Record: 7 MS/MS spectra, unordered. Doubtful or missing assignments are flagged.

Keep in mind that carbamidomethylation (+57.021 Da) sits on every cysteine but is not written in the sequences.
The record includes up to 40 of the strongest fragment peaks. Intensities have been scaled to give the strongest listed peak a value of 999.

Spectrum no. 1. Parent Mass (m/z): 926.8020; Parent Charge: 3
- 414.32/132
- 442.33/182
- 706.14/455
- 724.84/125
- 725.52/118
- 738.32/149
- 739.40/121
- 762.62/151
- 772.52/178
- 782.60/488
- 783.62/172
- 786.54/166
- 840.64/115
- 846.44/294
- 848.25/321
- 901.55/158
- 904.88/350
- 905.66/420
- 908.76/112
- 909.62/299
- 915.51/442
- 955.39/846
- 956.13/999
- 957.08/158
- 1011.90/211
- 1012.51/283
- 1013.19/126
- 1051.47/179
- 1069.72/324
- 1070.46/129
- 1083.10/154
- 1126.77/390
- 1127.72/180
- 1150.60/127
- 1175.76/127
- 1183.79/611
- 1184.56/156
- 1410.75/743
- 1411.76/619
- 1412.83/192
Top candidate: ELGLNNDITNMN[+0.9840]GGAIALGHPLAASGTR, probability 40% or something unlisted, probability 60%
Fragment matches:
955.39 → y20^2+
1183.79 → y24^2+
782.60 → y17^2+
1126.77 → y23^2+
904.88 → y19^2+
1069.72 → y22^2+
848.25 → y18^2+
909.62 → y9
846.44 → y26^3+
1012.51 → y21^2+
772.52 → y8
738.32 → b7-H2O
1150.60 → y12
724.84 → y16^2+

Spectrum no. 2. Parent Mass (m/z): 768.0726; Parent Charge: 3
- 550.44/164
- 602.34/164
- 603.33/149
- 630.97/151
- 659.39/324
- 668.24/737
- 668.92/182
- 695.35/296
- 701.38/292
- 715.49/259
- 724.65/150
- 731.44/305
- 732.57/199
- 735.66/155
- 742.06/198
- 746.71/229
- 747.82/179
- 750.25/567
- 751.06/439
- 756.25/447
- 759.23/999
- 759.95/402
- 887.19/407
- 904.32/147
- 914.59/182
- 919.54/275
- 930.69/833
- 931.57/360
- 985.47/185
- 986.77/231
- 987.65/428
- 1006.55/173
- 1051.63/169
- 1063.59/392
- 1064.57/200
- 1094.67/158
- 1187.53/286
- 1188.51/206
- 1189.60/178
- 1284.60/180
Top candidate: ISQLSSEQTDLKQQLEAQVR at M+1, probability 80% or something unlisted, probability 20%
Fragment matches:
930.69 → y16^2+
887.19 → y15^2+
701.38 → y18^3+
715.49 → y6
602.34 → y5
550.44 → y9^2+
1094.67 → y19^2+

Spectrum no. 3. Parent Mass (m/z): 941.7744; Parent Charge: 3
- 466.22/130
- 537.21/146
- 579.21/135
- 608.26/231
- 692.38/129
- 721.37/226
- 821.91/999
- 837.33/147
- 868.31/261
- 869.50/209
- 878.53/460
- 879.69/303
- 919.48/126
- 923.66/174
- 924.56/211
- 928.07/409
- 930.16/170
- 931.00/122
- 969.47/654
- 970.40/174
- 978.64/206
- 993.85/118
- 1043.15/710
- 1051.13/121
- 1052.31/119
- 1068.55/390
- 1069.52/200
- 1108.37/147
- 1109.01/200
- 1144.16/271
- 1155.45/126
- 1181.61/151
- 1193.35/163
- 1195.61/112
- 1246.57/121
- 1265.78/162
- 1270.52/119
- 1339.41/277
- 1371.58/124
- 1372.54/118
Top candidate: STN[+0.9840]GDTFLGGEDFDNALVTFLANEFK, probability 75% or something unlisted, probability 25%
Fragment matches:
821.91 → b16^2+
1043.15 → b20-H2O^2+
969.47 → y8
878.53 → b17^2+
928.07 → b18^2+
1068.55 → y9
1339.41 → b25^2+
1144.16 → b22^2+
868.31 → y7
608.26 → y5
721.37 → y6
978.64 → b19^2+
1069.52 → y9 isotope
970.40 → y8 isotope
1265.78 → b24^2+
1181.61 → y10
1108.37 → b21^2+
837.33 → b8
537.21 → y4
993.85 → y18^2+

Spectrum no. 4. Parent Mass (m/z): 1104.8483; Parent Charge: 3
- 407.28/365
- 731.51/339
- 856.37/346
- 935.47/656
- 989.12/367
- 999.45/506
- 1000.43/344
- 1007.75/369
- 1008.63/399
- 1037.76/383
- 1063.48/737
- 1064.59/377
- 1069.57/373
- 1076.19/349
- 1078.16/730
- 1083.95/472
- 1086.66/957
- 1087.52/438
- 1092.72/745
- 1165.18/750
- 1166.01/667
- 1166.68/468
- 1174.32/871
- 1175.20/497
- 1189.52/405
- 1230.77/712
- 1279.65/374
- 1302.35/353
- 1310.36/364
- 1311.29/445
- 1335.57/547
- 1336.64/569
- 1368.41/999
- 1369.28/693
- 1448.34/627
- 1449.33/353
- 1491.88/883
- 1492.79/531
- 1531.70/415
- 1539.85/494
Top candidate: EAESCDCIQGFQLTHSLGGGTGAGM[+15.9949]GTLLISK at M+1, probability 75% or something unlisted, probability 25%
Fragment matches:
1368.41 → y27^2+
1491.88 → y29^2+
1174.32 → y24^2+
1063.48 → y11
1230.77 → y25^2+
935.47 → y9
1448.34 → y28^2+
1336.64 → y15 isotope
1335.57 → y15
1539.85 → b30^2+
1064.59 → y11 isotope
1007.75 → y21^2+
989.12 → b17^2+
731.51 → y7

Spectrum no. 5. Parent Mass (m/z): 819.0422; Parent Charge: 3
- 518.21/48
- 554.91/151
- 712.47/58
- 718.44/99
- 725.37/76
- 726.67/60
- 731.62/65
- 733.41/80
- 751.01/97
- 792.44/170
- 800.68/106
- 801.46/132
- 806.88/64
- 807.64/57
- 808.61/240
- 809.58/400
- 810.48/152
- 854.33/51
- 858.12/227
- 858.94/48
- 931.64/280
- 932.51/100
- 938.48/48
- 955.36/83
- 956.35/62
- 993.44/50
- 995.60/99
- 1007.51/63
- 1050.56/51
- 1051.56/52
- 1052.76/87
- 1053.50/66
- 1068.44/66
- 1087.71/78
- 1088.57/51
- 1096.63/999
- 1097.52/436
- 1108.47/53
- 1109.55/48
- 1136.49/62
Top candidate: YVSDQFVDNYDPTIEDSYRK at M+1, probability 90%
Modifications: none
Intensity explained: 45%
Fragment matches:
1096.63 → y18^2+
931.64 → y15^2+
808.61 → y13^2+
858.12 → y14^2+
554.91 → y9^2+
995.60 → y16^2+
751.01 → y12^2+
1052.76 → y17^2+
1068.44 → b9
1108.47 → y9
993.44 → y8-H2O

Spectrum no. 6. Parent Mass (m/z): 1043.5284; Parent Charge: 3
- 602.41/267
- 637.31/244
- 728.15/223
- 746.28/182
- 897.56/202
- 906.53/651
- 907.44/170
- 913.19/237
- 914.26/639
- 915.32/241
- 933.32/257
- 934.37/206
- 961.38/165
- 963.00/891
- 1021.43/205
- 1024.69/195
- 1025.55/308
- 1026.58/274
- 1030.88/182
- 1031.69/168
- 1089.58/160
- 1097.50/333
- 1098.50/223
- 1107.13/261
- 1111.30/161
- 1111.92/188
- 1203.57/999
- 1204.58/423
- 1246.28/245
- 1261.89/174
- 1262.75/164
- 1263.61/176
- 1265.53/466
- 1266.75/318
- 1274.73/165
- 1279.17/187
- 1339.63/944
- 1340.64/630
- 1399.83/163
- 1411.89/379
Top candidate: MVELLGEERGPQDIEEVPTVGVIGSGGGFR at M+1, probability 60% or something unlisted, probability 40%
Fragment matches:
1203.57 → y13
1339.63 → b12
963.00 → b17^2+
906.53 → y10
1340.64 → b12 isotope
1204.58 → y13 isotope
1097.50 → b10-NH3
602.41 → y13^2+
1246.28 → b23^2+
637.31 → y7
728.15 → b13^2+
1098.50 → b10-NH3 isotope
1111.92 → b20^2+
907.44 → y10 isotope
1274.73 → b24^2+
1089.58 → y12-NH3

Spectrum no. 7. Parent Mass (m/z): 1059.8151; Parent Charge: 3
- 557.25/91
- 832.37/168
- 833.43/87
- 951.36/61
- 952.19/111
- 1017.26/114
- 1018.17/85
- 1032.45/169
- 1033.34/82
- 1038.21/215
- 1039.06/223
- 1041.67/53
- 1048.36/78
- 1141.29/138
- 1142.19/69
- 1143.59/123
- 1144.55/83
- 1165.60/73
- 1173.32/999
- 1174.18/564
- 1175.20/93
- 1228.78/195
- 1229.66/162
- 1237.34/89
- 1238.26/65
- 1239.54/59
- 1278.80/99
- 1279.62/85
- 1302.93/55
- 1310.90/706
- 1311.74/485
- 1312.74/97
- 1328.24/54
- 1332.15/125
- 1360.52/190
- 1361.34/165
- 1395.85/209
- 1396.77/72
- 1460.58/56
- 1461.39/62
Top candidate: CPEAVFQPSFLGMESSGIHETTYNSIM[+15.9949]K at M+1, probability 35% or CPEAVFQPSFLGMESSGIHETTYN[+0.9840]SIM[+15.9949]K, probability 30% or CPEAVFQ[+0.9840]PSFLGMESSGIHETTYNSIM[+15.9949]K, probability 10% or something unlisted, probability 25%
Fragment matches, taking the likeliest candidate:
1173.32 → y21^2+
1310.90 → y23^2+
1038.21 → b19^2+
1395.85 → y25^2+
1360.52 → y24^2+
832.37 → b7
557.25 → b5
1237.34 → y22^2+
833.43 → b7 isotope
951.36 → y17^2+
1239.54 → y10
1460.58 → y26^2+

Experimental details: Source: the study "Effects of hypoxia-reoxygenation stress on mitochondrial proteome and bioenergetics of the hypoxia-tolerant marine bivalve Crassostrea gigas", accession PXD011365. Sample origin: Magallana gigas. Enzyme used for proteolysis: trypsin. Fragment tolerance: 0.5 m/z.